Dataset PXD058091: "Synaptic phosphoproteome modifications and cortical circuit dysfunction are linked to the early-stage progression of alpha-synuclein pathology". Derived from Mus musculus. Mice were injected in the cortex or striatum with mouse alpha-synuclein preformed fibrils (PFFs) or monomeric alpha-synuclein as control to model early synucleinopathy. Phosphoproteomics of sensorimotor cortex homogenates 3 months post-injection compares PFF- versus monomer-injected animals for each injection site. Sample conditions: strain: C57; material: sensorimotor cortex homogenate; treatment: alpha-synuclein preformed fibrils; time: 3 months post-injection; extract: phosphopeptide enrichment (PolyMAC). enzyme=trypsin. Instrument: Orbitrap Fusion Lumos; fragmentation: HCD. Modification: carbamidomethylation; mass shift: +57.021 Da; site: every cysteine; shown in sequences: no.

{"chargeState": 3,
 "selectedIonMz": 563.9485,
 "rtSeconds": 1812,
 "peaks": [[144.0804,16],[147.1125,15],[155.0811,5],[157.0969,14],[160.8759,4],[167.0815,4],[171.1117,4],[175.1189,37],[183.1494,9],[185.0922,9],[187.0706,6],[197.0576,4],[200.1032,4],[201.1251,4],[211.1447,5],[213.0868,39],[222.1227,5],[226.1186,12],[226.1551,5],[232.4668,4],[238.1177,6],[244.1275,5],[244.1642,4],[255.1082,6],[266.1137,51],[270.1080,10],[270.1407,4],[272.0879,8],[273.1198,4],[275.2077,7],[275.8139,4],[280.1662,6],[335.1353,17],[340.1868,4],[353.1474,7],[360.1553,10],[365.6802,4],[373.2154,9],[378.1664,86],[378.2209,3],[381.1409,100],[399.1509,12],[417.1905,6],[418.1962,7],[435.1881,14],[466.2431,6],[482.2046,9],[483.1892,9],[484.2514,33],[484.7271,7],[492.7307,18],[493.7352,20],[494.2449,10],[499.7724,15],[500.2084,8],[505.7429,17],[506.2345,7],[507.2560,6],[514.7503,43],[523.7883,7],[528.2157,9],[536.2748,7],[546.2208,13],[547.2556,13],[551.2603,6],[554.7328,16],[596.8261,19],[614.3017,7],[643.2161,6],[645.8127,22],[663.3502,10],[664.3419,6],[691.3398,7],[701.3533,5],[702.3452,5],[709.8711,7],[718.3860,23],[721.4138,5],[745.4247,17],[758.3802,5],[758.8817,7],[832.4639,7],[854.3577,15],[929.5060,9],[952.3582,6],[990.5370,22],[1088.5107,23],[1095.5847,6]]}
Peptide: GVDKPPS[Phospho]PSPIEMKK
Probability: 98%
Mods: phosphorylation on S7; Elemental formula: C71H121N18O25PS; Explained intensity: 18%; Protein match: BCL11 transcription factor A (Bcl11a, Q9QYE3); Observed mass: 1688.824 Da; Stretches of unproven order: G1-V2, P5-S7, P10-M13
Identified fragments: 147.11 (y_1); 157.10 (b_2); 244.13 (a_3); 275.21 (y_2); 373.22 (y_6 2+); 499.77 (y_9-H3PO4 2+); 596.83 (y_11-H3PO4 2+); 645.81 (y_11 2+); 663.35 (b_7-H3PO4); 701.35 (y_12-NH3 2+); 709.87 (y_12 2+); 718.39 (y_13-H3PO4 2+); 745.42 (y_6); 758.38 (y_13-H2O 2+); 758.88 (y_13-H2O 2+ M+1); 832.46 (y_7); 929.51 (y_8); 1095.58 (y_10-H3PO4)